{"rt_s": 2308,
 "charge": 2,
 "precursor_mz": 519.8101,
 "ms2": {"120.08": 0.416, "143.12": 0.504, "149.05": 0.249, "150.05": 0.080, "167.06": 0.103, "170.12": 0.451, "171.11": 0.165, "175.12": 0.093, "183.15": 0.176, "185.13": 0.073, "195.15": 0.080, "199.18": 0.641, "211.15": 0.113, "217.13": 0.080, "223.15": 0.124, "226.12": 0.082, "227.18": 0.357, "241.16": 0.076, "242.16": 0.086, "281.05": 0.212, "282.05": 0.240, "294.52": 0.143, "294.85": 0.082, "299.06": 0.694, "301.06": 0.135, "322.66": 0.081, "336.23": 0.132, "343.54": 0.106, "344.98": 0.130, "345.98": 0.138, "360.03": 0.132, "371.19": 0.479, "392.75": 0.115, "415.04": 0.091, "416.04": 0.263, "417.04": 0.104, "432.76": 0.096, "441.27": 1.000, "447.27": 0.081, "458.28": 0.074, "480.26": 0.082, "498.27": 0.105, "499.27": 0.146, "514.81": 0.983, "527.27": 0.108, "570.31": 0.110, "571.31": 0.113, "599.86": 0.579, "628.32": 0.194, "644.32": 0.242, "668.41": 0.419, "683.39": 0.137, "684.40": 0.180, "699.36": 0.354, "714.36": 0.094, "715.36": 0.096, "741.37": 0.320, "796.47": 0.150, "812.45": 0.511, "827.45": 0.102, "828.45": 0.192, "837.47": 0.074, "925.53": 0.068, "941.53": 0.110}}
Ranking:
  LLLATGHWK	0.98
Modifications: none | Chemical formula: C50H79N13O11 | Precursor mass error: +3.3 ppm | Explained intensity: 16% | Backbone bonds with an ion: 5 of 8 | Protein match: Tubulin--tyrosine ligase (TTL, Q8NG68) | Residues: 20-28
Peak assignments:
199.18 a2
812.45 y7
227.18 b2
699.36 y6
628.32 y5
527.27 y4
925.53 y8

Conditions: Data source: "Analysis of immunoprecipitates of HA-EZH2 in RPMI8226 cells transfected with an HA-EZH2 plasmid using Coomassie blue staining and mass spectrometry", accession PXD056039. Organism(s): Homo sapiens. The sample: strain: RPMI8226; material: myeloma cell line immunoprecipitate; genotype: transfected with HA-EZH2 plasmid; treatment: anti-HA immunoprecipitation (bait HA-EZH2); extract: anti-HA immunoprecipitate, SDS-PAGE gel band, trypsin digest. Digestion enzyme: trypsin. Peptides were fragmented with HCD and the spectra were recorded on LTQ Orbitrap.